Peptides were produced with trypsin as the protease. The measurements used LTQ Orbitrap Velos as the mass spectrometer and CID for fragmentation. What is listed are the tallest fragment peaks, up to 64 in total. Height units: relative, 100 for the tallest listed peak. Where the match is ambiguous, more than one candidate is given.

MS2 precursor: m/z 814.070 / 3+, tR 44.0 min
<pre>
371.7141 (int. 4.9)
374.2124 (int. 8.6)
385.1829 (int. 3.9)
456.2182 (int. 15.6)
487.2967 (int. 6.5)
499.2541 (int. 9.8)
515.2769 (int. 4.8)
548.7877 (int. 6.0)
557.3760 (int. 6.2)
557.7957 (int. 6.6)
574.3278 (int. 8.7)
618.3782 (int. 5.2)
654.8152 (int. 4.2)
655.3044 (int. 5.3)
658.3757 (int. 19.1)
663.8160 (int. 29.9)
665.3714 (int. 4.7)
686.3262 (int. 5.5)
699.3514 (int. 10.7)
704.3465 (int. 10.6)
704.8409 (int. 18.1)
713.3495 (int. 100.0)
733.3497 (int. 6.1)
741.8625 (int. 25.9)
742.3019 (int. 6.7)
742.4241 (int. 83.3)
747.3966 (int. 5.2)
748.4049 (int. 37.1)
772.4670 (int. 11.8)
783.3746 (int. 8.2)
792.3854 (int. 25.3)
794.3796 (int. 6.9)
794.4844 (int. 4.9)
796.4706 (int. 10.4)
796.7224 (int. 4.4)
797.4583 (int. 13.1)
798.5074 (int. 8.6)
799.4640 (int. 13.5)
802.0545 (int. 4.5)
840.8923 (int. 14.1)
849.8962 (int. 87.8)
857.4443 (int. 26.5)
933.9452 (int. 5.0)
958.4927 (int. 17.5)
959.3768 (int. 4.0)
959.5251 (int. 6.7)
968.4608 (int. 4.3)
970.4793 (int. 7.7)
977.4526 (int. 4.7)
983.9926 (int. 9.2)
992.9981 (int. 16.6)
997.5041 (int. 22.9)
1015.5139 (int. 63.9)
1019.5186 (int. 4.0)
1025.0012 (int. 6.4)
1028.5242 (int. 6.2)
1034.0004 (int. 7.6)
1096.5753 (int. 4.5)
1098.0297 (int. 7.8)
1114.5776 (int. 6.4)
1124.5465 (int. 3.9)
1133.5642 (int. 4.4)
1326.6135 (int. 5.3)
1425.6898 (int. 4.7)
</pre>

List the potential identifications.
ANQAAPAKDTTQEVGTDPASLQAR 99%

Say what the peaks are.
371.7141  y7++
374.2124  y3
385.1829  b4
456.2182  b5
487.2967  y4
499.2541  y10-H2O++
548.7877  y11-H2O++
557.7957  y11++
574.3278  y5
654.8152  b13-H2O++
655.3044  b13-NH3++
663.8160  b13++
704.3465  b14-H2O++
704.8409  b14-NH3++
713.3495  b14++
733.3497  b15-NH3++
741.8625  b15++
742.4241  y7
783.3746  b16-H2O++
792.3854  b16++
840.8923  b17-H2O++
849.8962  b17++
857.4443  y8
933.9452  b19++
958.4927  y9
977.4526  b20++
983.9926  y19-H2O++
992.9981  y19++
997.5041  y10-H2O
1015.5139  y10
1019.5186  y20-H2O++
1025.0012  b21-H2O++
1028.5242  y20++
1034.0004  b21++
1096.5753  y11-H2O
1098.0297  b22++
1114.5776  y11
1124.5465  b23-H2O++
1326.6135  b13
1425.6898  b14

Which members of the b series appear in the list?
b4, b5, b13, b14, b15, b16, b17, b19, b20, b21 and b22.

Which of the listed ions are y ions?
y3, y4, y5, y7, y8, y9, y10, y11, y19 and y20.

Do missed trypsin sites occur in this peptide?
n = 1; after K8.